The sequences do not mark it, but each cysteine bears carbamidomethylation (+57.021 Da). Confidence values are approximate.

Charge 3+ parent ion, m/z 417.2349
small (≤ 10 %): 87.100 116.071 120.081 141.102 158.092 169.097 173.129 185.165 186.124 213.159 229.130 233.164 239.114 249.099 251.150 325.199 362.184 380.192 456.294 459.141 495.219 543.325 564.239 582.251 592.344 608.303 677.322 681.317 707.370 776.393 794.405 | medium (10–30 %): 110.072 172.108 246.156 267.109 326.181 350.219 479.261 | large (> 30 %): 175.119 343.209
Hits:
1) VLHELDSLPAR 0.99
Modified residues: none
Precursor mass error: +0.2 ppm
Bonds covered: 9 of 10
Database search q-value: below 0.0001
Residues whose order the peaks leave open: V1-L2
Annotated peaks: [(343.209, "y3"), (175.119, "y1"), (110.072, "immonium H"), (172.108, "y3++"), (350.219, "b3"), (479.261, "b4"), (246.156, "y2"), (267.109, "internal HE"), (326.181, "y3-NH3"), (380.192, "internal LHE"), (794.405, "b7"), (169.097, "internal PA"), (592.344, "b5"), (251.150, "internal LH"), (776.393, "b7-H2O"), (495.219, "internal HELD"), (707.370, "b6"), (229.130, "y2-NH3"), (141.102, "internal PA-CO"), (543.325, "y5"), (325.199, "y3-H2O"), (158.092, "y1-NH3"), (185.165, "a2"), (456.294, "y4"), (362.184, "internal LHE-H2O"), (213.159, "b2"), (239.114, "internal HE-CO"), (249.099, "internal HE-H2O")]

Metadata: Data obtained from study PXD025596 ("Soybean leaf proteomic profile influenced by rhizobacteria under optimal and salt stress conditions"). The sample under study is from Glycine max. Experimental condition: material: leaf; setting: growth chamber, vermiculite; time: 28 days after planting. The sample was digested using trypsin. The measurements were made on Q Exactive HF.